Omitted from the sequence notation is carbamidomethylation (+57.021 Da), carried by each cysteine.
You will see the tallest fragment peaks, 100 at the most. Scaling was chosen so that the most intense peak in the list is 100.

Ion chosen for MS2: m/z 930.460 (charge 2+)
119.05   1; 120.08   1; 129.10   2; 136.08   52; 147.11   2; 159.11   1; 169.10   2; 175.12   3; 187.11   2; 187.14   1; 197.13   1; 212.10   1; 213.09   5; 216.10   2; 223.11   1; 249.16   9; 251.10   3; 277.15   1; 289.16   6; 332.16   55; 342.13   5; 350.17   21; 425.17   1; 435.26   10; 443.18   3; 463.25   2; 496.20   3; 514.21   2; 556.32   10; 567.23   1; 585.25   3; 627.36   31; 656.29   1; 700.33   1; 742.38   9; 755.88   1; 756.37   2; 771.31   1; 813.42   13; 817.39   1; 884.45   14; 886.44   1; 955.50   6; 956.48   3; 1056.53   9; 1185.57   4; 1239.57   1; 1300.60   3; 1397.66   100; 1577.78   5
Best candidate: VSYIPDETAAADAPAVGGR (confidence 99%)
PTMs: none
Monoisotopic mass: 1858.9061 Da
Explained intensity: 92%
Bonds covered: 14 of 18
From protein: Insulin-like growth factor 2 mRNA-binding protein 3 (igf2bp3, Q9PW80)
Matched peaks: 175.12 is y1 | 289.16 is y3 | 556.32 is y6 | 627.36 is y7 | 742.38 is y8 | 813.42 is y9 | 884.45 is y10 | 955.50 is y11 | 1056.53 is y12 | 1185.57 is y13 | 1300.60 is y14 | 1397.66 is y15 | 755.88 is y16^2+ | 187.11 is b2 | 350.17 is b3 | 463.25 is b4 | 169.10 is b2-18 | 332.16 is b3-18 | 159.11 is a2 | 435.26 is a4 | 213.09 is internal-PD | 223.11 is internal-SY-28 | 249.16 is internal-YI-28 | 251.10 is internal-SY | 277.15 is internal-YI | 342.13 is internal-PDE | 443.18 is internal-PDET | 514.21 is internal-PDETA | 585.25 is internal-PDETAA | 136.08 is imm. Y | 756.37 is y16^2+ M+1

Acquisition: The sample comes from Danio rerio. The sample: material: larval heads. The peptides result from digestion with trypsin. The mass spectrometer used for acquisition was Q Exactive. Peaks come from MaxQuant's processed lists, in which most multiply charged fragments are given as 1+.